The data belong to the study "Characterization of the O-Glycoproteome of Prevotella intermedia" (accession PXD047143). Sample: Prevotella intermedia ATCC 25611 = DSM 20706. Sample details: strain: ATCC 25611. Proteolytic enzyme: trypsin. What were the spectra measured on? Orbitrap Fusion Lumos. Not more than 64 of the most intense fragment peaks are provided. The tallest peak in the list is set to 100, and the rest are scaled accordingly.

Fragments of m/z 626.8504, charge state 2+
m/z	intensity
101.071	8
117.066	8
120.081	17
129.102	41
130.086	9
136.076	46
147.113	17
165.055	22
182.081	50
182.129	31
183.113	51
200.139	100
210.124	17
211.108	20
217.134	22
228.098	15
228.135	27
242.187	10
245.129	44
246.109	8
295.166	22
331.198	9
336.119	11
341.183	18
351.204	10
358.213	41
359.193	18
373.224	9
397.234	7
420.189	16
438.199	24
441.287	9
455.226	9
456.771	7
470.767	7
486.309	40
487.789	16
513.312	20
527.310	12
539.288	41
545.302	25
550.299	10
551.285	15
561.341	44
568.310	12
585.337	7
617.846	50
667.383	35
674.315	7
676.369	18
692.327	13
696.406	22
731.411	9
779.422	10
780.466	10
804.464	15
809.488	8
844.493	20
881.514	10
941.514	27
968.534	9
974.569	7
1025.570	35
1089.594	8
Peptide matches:
1) QVGSTIKPFLY, 0.99
Formula: C60H93N13O16 | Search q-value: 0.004 | Observed mass: 1251.686 Da | Termini: one end was not made by the enzyme
Peak identities: {"y1": 182.081, "y2": 295.166, "y4": 539.288, "y5": 667.383, "y6": 780.466, "y7": 881.514, "y9": 1025.570, "b2": 228.135, "b2-H2O": 210.124, "b2-NH3": 211.108, "b5-H2O": 455.226, "b6-H2O": 568.310, "b7-H2O": 696.406, "b8-H2O++": 397.234, "b9-NH3": 941.514, "b9-H2O++": 470.767, "b10-H2O++": 527.310, "a1": 101.071, "a2": 200.139, "precursor-H2O++": 617.846, "PF-CO internal": 217.134, "GST-H2O internal": 228.098, "IK internal": 242.187, "PF internal": 245.129, "GST internal": 246.109, "PFL internal": 358.213, "GSTI internal": 359.193, "KPF internal": 373.224, "IKPF internal": 486.309, "imm(F)": 120.081, "imm(Y)": 136.076}